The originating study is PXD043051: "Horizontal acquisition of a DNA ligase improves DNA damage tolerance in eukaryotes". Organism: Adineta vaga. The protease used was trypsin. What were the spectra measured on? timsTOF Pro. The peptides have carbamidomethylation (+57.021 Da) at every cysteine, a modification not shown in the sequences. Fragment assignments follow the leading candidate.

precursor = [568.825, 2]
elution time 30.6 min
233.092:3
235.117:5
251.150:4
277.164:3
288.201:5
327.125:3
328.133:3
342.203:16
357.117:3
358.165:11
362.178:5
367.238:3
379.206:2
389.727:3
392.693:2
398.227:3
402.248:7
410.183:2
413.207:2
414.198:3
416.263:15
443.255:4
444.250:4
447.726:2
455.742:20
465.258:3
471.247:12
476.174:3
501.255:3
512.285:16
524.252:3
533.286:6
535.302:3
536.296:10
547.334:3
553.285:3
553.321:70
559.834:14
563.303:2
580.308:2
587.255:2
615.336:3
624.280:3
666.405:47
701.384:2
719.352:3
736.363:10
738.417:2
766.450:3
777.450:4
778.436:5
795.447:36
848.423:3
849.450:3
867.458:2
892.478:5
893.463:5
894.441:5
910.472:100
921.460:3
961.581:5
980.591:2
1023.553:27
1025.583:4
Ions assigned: 288.20 y2, 416.26 y3, 553.32 y4, 277.16 y4++, 666.41 y5, 795.45 y6, 398.23 y6++, 910.47 y7, 455.74 y7++, 1023.55 y8, 512.29 y8++, 342.20 b3, 471.25 b4, 849.45 b7, 536.30 y4-NH3, 777.45 y6-H2O, 892.48 y7-H2O, 893.46 y7-NH3, 251.15 int(IH), 379.21 int(IHQ)
Best match: IIDEIHQIR
Probability: 99%
Bonds covered: 7 of 8 | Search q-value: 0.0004